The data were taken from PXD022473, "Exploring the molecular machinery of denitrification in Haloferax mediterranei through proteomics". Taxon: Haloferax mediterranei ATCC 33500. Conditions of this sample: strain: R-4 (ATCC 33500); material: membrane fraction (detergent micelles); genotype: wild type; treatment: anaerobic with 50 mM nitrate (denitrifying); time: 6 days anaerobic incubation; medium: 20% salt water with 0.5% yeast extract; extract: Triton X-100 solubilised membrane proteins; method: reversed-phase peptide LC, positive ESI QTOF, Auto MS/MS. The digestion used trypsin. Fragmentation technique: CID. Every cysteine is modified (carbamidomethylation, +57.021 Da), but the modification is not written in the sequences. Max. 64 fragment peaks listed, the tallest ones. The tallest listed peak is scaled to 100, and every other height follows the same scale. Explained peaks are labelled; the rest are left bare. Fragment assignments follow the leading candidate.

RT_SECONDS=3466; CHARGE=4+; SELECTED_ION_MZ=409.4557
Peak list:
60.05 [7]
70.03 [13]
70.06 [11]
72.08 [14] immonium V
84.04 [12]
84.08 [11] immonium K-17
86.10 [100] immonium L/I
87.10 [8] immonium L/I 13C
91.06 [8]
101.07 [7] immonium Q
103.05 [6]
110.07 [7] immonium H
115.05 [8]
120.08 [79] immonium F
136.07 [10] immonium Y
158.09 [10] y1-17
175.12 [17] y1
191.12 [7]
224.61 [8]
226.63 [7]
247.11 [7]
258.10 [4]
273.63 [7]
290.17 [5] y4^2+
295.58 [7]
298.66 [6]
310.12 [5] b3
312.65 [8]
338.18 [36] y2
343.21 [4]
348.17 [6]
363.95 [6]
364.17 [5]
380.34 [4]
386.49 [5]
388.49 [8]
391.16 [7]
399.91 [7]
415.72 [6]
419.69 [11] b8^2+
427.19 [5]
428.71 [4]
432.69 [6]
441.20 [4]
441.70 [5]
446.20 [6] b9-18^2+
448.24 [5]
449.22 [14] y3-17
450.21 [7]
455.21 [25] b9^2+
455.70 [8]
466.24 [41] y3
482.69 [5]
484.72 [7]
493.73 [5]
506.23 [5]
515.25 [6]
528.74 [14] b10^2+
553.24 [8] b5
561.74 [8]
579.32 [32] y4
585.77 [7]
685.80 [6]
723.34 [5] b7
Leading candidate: DGHKDVADAFLQYR
Conf.: 0.99
Chemical formula: C72H107N21O23; Backbone bonds with an ion: 9 of 13; From protein: Gas vesicle protein C (gvpC, Q02228); Residues: 186-199; Taxon: Haloferax mediterranei; Observed mass: 1633.794 Da; Order taken from the database: D1-H3, K4-D5, V6-A7